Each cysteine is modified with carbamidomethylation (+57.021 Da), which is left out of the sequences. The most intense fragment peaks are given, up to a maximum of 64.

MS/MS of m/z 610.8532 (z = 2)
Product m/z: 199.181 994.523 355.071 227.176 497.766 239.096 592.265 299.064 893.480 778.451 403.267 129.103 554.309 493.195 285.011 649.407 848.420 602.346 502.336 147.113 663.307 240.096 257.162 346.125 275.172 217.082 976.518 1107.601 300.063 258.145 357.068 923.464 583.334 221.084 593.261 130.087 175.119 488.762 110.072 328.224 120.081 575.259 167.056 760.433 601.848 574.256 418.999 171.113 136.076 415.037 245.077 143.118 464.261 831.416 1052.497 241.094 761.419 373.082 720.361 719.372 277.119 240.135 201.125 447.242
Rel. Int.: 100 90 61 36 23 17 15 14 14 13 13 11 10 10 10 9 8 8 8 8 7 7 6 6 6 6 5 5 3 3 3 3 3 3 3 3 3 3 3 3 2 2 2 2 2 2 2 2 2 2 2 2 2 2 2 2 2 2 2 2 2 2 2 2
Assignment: LITDEFVKQK (almost certain, 99%)
Modifications: none
Precursor error: +8.7 ppm
Matched intensity: 66%
Order not fixed by the main ion series: none
Matched peaks: 147.113 [y1] | 275.172 [y2] | 403.267 [y3] | 502.336 [y4] | 649.407 [y5] | 778.451 [y6] | 893.480 [y7] | 447.242 [y7²⁺] | 994.523 [y8] | 497.766 [y8²⁺] | 1107.601 [y9] | 554.309 [y9²⁺] | 227.176 [b2] | 328.224 [b3] | 129.103 [y1-H2O] | 130.087 [y1-NH3] | 257.162 [y2-H2O] | 258.145 [y2-NH3] | 760.433 [y6-H2O] | 761.419 [y6-NH3] | 976.518 [y8-H2O] | 488.762 [y8-H2O²⁺] | 199.181 [a2] | 601.848 [prec-H2O²⁺] | 217.082 [int. TD] | 245.077 [int. DE] | 277.119 [int. EF] | 346.125 [int. TDE] | 493.195 [int. TDEF] | 120.081 [immonium F]

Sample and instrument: Biological source: Homo sapiens. Protease used: trypsin. Which fragmentation method? HCD.